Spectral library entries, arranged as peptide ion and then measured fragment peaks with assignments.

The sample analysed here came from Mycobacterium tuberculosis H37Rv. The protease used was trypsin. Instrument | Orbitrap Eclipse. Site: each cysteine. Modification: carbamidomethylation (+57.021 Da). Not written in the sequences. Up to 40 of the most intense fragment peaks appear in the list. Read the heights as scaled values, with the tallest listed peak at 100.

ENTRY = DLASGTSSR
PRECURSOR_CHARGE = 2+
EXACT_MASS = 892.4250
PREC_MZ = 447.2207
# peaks
(129.102, 2)
(145.097, 3)
(149.023, 7)
(149.045, 22)
(150.045, 5)
(151.042, 7)
(159.076, 2)
(167.055, 4)
(175.119, 6) (y1)
(181.660, 3)
(183.114, 2)
(201.124, 51) (a2)
(201.145, 2)
(215.139, 3)
(223.063, 6)
(225.043, 6)
(227.042, 4)
(229.119, 10) (b2)
(300.152, 2) (b3)
(303.180, 3)
(326.986, 7)
(341.018, 19)
(343.016, 87)
(344.995, 5)
(359.029, 24)
(361.027, 100)
(372.161, 2)
(406.208, 3)
(429.091, 3)
(431.087, 6)
(432.222, 2) (y4-H2O)
(503.259, 3)
(507.252, 11) (y5)
(508.246, 3)
(513.240, 2)
(586.297, 3)
(594.283, 24) (y6)
(647.308, 5) (y7-H2O)
(648.302, 2) (y7-NH3)
(665.320, 36) (y7)
$$$$
Est. probability: 0.98

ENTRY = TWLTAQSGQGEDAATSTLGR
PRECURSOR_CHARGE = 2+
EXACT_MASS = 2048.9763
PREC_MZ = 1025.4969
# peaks
(129.065, 9)
(130.065, 9)
(132.080, 9)
(133.064, 13)
(159.092, 17) (immonium W)
(173.092, 7) (internal-TA)
(175.119, 13) (y1)
(181.660, 12)
(187.086, 13)
(197.128, 6) (internal-LT-H2O)
(215.114, 8) (y2-NH3)
(215.139, 14) (internal-LT)
(232.140, 17) (y2)
(260.140, 71) (a2)
(288.135, 100) (b2)
(301.151, 7) (internal-TAQ)
(345.226, 10) (y3)
(401.219, 20) (b3)
(446.274, 13) (y4)
(484.257, 9) (b4-H2O)
(502.273, 8)
(533.306, 16) (y5)
(555.297, 8) (b5-H2O)
(634.354, 20) (y6)
(705.391, 19) (y7)
(776.428, 66) (y8)
(891.456, 23) (y9)
(1020.499, 8) (y10)
(1077.520, 46) (y11)
(1188.559, 8) (y12-NH3)
(1205.577, 7) (y12)
(1262.599, 45) (y13)
(1331.609, 7)
(1332.634, 8)
(1349.633, 50) (y14)
(1460.671, 13) (y15-NH3)
(1477.688, 14) (y15)
(1548.712, 10)
(1549.746, 10)
(1650.792, 9)
$$$$
Est. probability: 0.99

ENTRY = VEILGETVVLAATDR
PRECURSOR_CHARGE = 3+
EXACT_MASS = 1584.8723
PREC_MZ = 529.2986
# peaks
(120.081, 13)
(136.075, 9)
(157.134, 5)
(159.090, 4)
(165.091, 14)
(171.148, 6)
(173.128, 7)
(175.119, 13) (y1)
(181.663, 9)
(185.165, 12)
(193.086, 6)
(199.180, 8)
(201.076, 5)
(201.123, 10) (a2)
(203.936, 5)
(213.160, 5)
(219.086, 18)
(229.118, 11) (b2)
(273.116, 5) (y2-NH3)
(288.201, 5)
(311.149, 51)
(319.102, 26)
(329.159, 7)
(342.202, 6) (b3)
(383.062, 15)
(393.155, 6)
(411.165, 100)
(462.231, 17) (y4)
(493.253, 4)
(502.298, 6)
(511.183, 37)
(511.256, 4)
(533.266, 25) (y5)
(558.358, 6)
(646.354, 23) (y6)
(672.449, 5)
(724.387, 7) (b7-H2O)
(745.423, 12) (y7)
(844.515, 12)
(858.529, 10)
$$$$
Est. probability: 0.99

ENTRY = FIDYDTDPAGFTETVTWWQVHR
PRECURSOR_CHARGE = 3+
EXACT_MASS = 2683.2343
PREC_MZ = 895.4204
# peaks
(120.081, 62) (immonium F)
(175.119, 29) (y1)
(181.656, 15)
(200.139, 14)
(227.103, 17)
(233.165, 100) (a2)
(251.103, 19)
(261.161, 21) (b2)
(312.180, 16) (y2)
(376.188, 40) (b3)
(411.247, 15) (y3)
(539.312, 12) (y4)
(675.865, 13)
(683.327, 15)
(723.892, 46)
(725.386, 37) (y5)
(774.422, 12)
(855.467, 13)
(856.456, 20)
(874.416, 20)
(899.466, 21)
(901.461, 12)
(907.955, 58) (y15^2)
(911.460, 25) (y6)
(957.462, 13)
(1012.509, 53) (y7)
(1014.535, 17)
(1030.513, 14)
(1031.514, 17)
(1041.531, 12)
(1111.583, 23) (y8)
(1112.589, 30) (y8+i)
(1131.562, 13)
(1157.521, 12)
(1158.574, 20)
(1159.601, 23)
(1212.637, 30) (y9)
(1213.623, 18)
(1442.725, 17) (y11)
(1446.768, 12)
$$$$
Est. probability: 0.99